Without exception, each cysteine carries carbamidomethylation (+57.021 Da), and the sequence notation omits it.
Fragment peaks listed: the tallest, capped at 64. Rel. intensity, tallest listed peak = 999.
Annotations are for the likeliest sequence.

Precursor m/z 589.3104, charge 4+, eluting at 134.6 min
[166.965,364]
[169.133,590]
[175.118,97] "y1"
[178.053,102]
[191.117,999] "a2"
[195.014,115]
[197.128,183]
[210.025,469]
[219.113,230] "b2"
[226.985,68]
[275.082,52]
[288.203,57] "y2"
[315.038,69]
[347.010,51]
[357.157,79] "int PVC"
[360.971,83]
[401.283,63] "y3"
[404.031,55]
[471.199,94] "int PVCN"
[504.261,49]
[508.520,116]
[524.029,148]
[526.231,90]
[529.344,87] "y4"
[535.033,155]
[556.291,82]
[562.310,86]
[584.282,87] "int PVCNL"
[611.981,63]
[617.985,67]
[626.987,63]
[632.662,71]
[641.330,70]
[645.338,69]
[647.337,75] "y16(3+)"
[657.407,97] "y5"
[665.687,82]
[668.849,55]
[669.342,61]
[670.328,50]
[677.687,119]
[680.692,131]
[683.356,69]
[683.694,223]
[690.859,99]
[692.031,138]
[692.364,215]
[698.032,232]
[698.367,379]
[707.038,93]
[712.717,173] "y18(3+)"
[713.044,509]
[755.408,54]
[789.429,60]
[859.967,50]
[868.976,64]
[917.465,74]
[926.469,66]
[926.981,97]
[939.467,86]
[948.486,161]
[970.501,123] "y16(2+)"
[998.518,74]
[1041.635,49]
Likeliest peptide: AFPVCNLKVSDTTLLQQLIR + a calcium ion in place of two protons (+37.947 Da) (site open) 40%
Precursor neutral mass: 2353.212 Da

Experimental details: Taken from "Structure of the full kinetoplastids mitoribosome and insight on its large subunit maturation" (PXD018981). The study's record names Leishmania tarentolae and Trypanosoma cruzi cruzi. The protease here was trypsin. Recorded on Q Exactive.